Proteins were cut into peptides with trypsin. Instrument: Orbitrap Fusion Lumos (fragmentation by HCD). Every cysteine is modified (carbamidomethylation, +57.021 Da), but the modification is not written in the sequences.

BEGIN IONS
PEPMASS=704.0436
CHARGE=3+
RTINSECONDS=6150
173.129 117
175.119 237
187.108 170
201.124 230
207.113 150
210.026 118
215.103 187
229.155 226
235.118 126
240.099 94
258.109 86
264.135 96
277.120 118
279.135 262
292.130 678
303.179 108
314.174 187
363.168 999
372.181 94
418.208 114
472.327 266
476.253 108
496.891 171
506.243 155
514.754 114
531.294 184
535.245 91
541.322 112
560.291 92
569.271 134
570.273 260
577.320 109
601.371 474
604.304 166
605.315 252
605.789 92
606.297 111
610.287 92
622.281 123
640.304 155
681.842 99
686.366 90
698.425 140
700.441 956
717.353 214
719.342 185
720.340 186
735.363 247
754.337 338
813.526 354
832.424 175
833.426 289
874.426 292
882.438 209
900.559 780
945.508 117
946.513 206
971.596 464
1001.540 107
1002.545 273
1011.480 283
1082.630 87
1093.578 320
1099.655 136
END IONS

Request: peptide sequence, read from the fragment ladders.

In neutral form, the 3+ precursor at m/z 704.0436 has a mass of 2109.109 Da.

Here is the y series, read from the C-terminus and starting from water plus a proton (19.018):
y1 175.119: +156.101 = R
y? 472.327: +297.208 = a gap that this step does not resolve
y? 601.371: +129.044 = E
y? 700.441: +99.070 = V
y? 813.526: +113.085 = L/I
y? 900.559: +87.033 = S
y? 971.596: +71.037 = A
y? 1099.655: +128.059 = Q
MH+ minus the last y ion: 1010.46 = a gap that this step does not resolve

In the b series, reading runs from the N-terminus and begins at a proton (1.007):
b2 235.118: +234.111 = a gap (could be A + Y, or F + S, or H + P, in either order)
b3 372.181: +137.063 = H
b4 535.245: +163.064 = Y
b5 622.281: +87.036 = S
b6 735.363: +113.082 = L/I
b7 882.438: +147.075 = F
b8 1011.480: +129.042 = E

Reading, N- to C-terminus: (234.111 Da)HYSLFEQASLVE(297.208 Da)R (unresolved stretches are given as masses). L stands for leucine or isoleucine, which have the same mass.

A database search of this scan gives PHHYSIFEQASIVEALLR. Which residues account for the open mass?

The gap of 234.111 is PH, calculated 234.112.
The gap of 297.208 is ALL, calculated 297.205.
Its calculated mass is 2109.101 Da, and the precursor gives 2109.109.

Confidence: secure
Assigned peaks: y_6 at 700.44; y_8 at 900.56; y_5 at 601.37; y_9 at 971.60; y_7 at 813.53; b_8 at 1011.48; y_4 at 472.33; b_9(2+) at 570.27; b_6 at 735.36; y_1 at 175.12; int(SI) at 201.12; b_6-H2O at 717.35; b_7 at 882.44; int(EAL) at 314.17; b_8(2+) at 506.24; b_11-H2O(2+) at 640.30; y_10 at 1099.66; b_2 at 235.12; b_5 at 622.28; int(FE) at 277.12; int(SI-CO) at 173.13; y_10-H2O(2+) at 541.32; b_3 at 372.18; int(EQ-H2O) at 240.10; b_10(2+) at 605.79; b_4 at 535.25; y_10-NH3 at 1082.63; int(EQ) at 258.11